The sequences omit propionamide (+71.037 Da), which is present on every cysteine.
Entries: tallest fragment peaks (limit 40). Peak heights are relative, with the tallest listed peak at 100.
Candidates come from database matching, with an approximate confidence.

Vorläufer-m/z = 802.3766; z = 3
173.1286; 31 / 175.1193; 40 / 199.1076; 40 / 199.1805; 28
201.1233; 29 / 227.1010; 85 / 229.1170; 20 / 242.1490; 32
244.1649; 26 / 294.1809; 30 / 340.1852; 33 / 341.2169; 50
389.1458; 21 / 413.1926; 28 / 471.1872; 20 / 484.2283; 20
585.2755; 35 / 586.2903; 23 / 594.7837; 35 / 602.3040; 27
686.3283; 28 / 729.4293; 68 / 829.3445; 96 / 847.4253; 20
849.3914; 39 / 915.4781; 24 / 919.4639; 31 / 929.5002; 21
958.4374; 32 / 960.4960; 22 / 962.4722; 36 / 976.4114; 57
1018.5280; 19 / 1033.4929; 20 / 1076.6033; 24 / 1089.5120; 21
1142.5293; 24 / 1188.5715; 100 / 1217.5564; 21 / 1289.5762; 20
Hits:
1. CPAQTAADFLQPELYTTAWAH [99%]
Elemental formula: C109H157N27O33S; Monoisotopic mass: 2404.1158 Da; Precursor error: -3.2 ppm; Intensity explained: 40%; Precursor neutral mass: 2404.108 Da; Peptide ends: one end was not made by the enzyme; Order taken from the database: C1-D8, P12-E13, W19-H21
Explained peaks: internal PEL 340.19; y3 413.19; y4 484.23; y5 585.28; y10(2+) 594.78; y6 686.33; b8 829.34; y7 849.39; y8 962.47; b9 976.41; b10 1089.51; y10 1188.57; b11 1217.56

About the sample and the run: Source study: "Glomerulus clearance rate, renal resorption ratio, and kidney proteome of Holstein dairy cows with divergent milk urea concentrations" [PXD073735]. The sample analysed here came from Bos taurus. Sample details: strain: German Holstein; material: kidney cortex and medulla; medium: total mixed ration, 15% crude protein. The proteins underwent trypsin digestion. Instrument used: Q Exactive HF.